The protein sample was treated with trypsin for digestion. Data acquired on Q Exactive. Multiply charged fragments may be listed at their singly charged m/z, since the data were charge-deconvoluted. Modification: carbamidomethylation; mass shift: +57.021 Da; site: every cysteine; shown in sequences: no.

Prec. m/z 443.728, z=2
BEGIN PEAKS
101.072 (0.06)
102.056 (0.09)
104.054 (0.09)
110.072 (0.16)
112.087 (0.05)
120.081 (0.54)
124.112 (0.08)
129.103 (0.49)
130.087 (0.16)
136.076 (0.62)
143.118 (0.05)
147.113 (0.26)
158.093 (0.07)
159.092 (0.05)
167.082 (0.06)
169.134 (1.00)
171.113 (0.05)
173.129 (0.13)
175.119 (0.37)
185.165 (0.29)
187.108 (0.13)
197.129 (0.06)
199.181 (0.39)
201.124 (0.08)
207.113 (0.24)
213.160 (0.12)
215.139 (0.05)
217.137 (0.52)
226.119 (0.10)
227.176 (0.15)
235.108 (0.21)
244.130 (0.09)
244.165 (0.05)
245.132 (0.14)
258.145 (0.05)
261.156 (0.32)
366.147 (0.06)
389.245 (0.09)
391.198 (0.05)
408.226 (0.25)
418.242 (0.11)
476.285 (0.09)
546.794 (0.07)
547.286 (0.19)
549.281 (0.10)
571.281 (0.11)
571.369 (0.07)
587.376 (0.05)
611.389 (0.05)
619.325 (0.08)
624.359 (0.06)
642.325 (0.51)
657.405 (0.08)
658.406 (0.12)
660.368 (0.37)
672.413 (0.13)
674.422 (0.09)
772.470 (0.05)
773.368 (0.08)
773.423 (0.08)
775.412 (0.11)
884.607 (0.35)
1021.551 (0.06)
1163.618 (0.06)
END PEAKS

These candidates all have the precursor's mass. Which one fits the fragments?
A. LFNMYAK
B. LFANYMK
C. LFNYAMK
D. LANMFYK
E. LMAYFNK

Best fit: E

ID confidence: 99%
Marked peaks: 104.054 [immonium M]; 120.081 [immonium F]; 129.103 [y1-H2O+]; 130.087 [y1-NH3+]; 136.076 [immonium Y]; 147.113 [y1+]; 217.137 [a2+]; 244.130 [y2-NH3+]; 245.132 [b2+]; 261.156 [y2+]; 366.147 [MAY internal]; 391.198 [y3-NH3+]; 408.226 [y3+]; 642.325 [y5+]; 773.368 [y6+]